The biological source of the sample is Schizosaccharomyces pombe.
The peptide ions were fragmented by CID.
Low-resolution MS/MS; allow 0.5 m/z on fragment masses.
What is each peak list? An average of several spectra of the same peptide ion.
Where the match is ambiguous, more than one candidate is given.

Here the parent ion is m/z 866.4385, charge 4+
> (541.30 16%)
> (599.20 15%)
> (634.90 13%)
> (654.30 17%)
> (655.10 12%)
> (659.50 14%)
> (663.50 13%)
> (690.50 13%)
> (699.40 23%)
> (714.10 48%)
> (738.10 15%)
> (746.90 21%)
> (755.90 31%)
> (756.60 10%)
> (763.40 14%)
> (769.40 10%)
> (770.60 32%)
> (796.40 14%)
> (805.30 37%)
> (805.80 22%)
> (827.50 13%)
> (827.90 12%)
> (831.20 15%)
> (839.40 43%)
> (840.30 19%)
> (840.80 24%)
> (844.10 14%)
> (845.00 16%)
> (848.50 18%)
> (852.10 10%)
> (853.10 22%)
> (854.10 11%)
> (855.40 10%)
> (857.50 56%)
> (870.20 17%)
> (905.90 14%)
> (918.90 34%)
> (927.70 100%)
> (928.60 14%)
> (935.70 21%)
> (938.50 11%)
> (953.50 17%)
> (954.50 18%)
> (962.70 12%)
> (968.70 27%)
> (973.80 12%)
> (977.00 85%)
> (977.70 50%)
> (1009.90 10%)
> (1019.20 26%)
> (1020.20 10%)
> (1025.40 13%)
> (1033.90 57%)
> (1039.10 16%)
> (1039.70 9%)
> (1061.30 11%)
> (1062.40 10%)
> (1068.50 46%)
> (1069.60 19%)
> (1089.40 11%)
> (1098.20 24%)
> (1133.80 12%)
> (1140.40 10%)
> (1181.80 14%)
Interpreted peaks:
| m/z | ion |
|---|---|
| 659.50 | y5 |
| 714.10 | y11²⁺ |
| 770.60 | y12²⁺ +L |
| 927.70 | y15²⁺ +NSL |
| 977.00 | y16²⁺ +V |
| 1033.90 | y17²⁺ +L |
| 1098.20 | y18²⁺ +E |
| 1068.50 | y28³⁺ |
| 857.50 | b8 |
| 954.50 | b9 +P |
| 1140.40 | b11 +EG |
| 634.90 | b12²⁺ +Q |
| 699.40 | b13²⁺ +E |
| 755.90 | b14²⁺ +L |
| 805.30 | b15²⁺ +V |
| 905.90 | b17²⁺ +NS |
| 962.70 | b18²⁺ +L |
| 1019.20 | b19²⁺ +L |
| 1133.80 | b21²⁺ +TQ |
| 839.40 | b8-H2O |
| 840.30 | b8-H2O+i |
Assignment: FLASDHSVPEGQELVNSLLTQC[+57.0215]HQLIEELR - near certain
Modified residues: carbamidomethylation on C22; Chemical formula: C150H240N42O50S; Calculated mass: 3461.7249 Da; Share of listed intensity explained: 51%; Cleavages seen: 13 of 29; From protein: CUB1 family protein C30C2.08 (SPAC30C2.08, Q9P6K3); Taxon: Schizosaccharomyces pombe; Residues the ladder does not order: F1-L2, A3-V8, E10-G11, N16-S17, T20-Q21, C22-L25, I26-R30